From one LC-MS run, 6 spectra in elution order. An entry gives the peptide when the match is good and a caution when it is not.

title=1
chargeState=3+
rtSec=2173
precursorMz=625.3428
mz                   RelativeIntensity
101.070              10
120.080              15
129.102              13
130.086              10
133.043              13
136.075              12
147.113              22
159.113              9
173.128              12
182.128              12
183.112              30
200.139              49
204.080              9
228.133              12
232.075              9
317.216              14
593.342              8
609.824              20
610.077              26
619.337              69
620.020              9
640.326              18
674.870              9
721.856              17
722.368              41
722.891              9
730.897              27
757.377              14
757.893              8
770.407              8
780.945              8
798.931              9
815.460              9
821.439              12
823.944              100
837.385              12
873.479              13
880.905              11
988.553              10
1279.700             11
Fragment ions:
| m/z | ion |
|---|---|
| 101.070 | a1+ |
| 120.080 | imm. F |
| 129.102 | y1-H2O+ |
| 130.086 | y1-NH3+ |
| 147.113 | y1+ |
| 159.113 | y3++ |
| 200.139 | a2+ |
| 228.133 | b2+ |
| 317.216 | y3+ |
| 619.337 | prec-H2O+++ |
| 722.368 | y6+ |
| 730.897 | y12++ |
| 770.407 | b13-H2O++ |
| 821.439 | y7+ |
| 823.944 | y14++ |
| 873.479 | y15++ |
Top hit: QVSVLRQNQVEFEGLK - 90%
Intensity explained: 58%; Bond coverage: 7 of 15; Neutral mass: 1873.007 Da

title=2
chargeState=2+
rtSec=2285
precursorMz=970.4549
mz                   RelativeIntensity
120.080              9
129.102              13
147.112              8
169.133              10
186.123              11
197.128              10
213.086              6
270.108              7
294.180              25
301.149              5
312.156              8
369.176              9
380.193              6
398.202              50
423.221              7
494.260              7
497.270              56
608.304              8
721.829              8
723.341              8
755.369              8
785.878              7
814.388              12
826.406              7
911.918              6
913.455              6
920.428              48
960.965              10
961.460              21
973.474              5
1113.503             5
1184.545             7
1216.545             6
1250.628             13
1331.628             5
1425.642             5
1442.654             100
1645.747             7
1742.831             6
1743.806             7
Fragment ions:
| m/z | ion |
|---|---|
| 120.080 | imm. F |
| 129.102 | y1-H2O+ |
| 147.112 | y1+ |
| 169.133 | a2+ |
| 186.123 | internal GK |
| 197.128 | b2+ |
| 213.086 | internal PD |
| 270.108 | internal PDG |
| 294.180 | y2+ |
| 301.149 | internal DGK |
| 312.156 | b3+ |
| 369.176 | b4+ |
| 398.202 | internal PDGK |
| 423.221 | y3+ |
| 494.260 | y4+ |
| 497.270 | b5+ |
| 608.304 | y5+ |
| 721.829 | y12++ |
| 723.341 | b13++ |
| 755.369 | y6+ |
| 785.878 | y13++ |
| 814.388 | y14++ |
| 826.406 | y7+ |
| 911.918 | y16-NH3++ |
| 920.428 | y16++ |
| 960.965 | prec-H2O++ |
| 961.460 | prec-NH3++ |
| 973.474 | y8+ |
| 1184.545 | b11+ |
| 1331.628 | b12+ |
| 1425.642 | y12-NH3+ |
| 1442.654 | y12+ |
| 1645.747 | b15+ |
Top hit: VPDGKPENEFAFNAEFK as its M+1 isotope - 90%
Intensity explained: 91%; Bond coverage: 13 of 16; Neutral mass: 1938.895 Da (M+1 peak)

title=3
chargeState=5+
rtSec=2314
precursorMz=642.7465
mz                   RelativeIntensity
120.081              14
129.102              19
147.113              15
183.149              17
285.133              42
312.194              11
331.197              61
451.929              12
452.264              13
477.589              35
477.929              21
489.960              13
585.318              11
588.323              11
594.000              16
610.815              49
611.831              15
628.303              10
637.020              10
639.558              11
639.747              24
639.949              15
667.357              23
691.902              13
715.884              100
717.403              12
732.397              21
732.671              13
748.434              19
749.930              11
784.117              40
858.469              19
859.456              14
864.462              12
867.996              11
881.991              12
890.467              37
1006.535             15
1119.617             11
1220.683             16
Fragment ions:
| m/z | ion |
|---|---|
| 120.081 | imm. F |
| 129.102 | y1-H2O+ |
| 147.113 | y1+ |
| 285.133 | b2+ |
| 331.197 | y3+ |
| 477.589 | y12+++ |
| 610.815 | y10++ |
| 667.357 | y11++ |
| 715.884 | y12++ |
Top hit: FHGTVKAENGKLVINGNPITIFQERDPSK - 90%
Intensity explained: 42%; Bond coverage: 6 of 28; Neutral mass: 3208.696 Da

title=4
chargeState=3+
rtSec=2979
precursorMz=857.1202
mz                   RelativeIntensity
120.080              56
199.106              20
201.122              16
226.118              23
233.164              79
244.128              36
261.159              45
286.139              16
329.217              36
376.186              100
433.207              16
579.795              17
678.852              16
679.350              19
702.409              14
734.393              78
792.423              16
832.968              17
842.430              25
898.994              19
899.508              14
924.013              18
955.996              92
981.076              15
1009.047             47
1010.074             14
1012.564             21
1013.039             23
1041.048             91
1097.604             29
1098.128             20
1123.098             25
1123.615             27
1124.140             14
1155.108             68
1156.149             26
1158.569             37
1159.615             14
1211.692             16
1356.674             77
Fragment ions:
| m/z | ion |
|---|---|
| 120.080 | imm. F |
| 233.164 | a2+ |
| 261.159 | b2+ |
| 286.139 | internal DIG |
| 376.186 | b3+ |
| 734.393 | y12++ |
| 842.430 | y14++ |
| 898.994 | y15++ |
| 955.996 | y16++ |
| 1009.047 | y18-CH4SO++ |
| 1041.048 | y18++ |
| 1097.604 | y19++ |
| 1123.098 | y20-CH4SO++ |
| 1155.108 | y20++ |
Top hit: FIDIGINLTDPM(ox)FRGIYRGVQK - 90%
Intensity explained: 57%; Bond coverage: 7 of 21; Neutral mass: 2568.339 Da

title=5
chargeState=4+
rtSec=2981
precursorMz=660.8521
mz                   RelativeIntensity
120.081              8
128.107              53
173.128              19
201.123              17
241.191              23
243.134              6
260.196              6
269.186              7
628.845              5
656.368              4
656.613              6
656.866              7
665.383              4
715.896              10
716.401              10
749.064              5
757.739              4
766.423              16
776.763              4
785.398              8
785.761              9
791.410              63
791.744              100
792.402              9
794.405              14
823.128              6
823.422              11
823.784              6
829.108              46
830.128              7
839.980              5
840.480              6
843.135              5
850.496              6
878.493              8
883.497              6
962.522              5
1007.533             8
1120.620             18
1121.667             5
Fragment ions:
| m/z | ion |
|---|---|
| 120.081 | imm. F |
| 128.107 | a1+ |
| 241.191 | a2+ |
| 243.134 | internal EI |
| 260.196 | y2+ |
| 269.186 | b2+ |
| 656.368 | y11-H2O++ |
| 656.866 | y11-NH3++ |
| 665.383 | y11++ |
| 715.896 | y12++ |
| 716.401 | y12++ M+1 |
| 757.739 | y19+++ |
| 766.423 | y13++ |
| 791.410 | y20+++ |
| 791.744 | y20+++ M+1 |
| 794.405 | b20+++ |
| 829.108 | y21+++ |
Top hit: (ac)-ILTERGYSFTTTAEREIVRDIK - 90%
Intensity explained: 67%; Bond coverage: 7 of 21; Neutral mass: 2639.379 Da

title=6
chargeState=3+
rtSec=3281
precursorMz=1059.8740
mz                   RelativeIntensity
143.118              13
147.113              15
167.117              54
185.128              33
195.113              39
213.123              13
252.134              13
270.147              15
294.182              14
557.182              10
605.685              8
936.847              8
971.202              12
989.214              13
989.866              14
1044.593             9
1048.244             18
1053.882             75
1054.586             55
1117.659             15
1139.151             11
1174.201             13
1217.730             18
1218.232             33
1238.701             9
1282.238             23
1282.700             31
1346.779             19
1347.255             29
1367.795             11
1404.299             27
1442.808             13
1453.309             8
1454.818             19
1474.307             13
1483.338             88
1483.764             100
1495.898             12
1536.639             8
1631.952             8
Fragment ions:
| m/z | ion |
|---|---|
| 147.113 | y1+ |
| 185.128 | a2+ |
| 195.113 | b2-H2O+ |
| 213.123 | b2+ |
| 252.134 | b3-H2O+ |
| 270.147 | b3+ |
| 294.182 | y2+ |
| 1053.882 | prec-H2O+++ |
Top hit: (ac)-GLGTDEESILTLLTSRSNAQRQEISAAFK - 60%
Neutral mass: 3176.600 Da

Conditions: The sample was obtained from Homo sapiens. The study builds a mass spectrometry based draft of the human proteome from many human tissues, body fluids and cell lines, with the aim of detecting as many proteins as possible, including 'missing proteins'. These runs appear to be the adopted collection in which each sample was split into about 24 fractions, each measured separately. Cleaved with trypsin. Precursors were fragmented using HCD.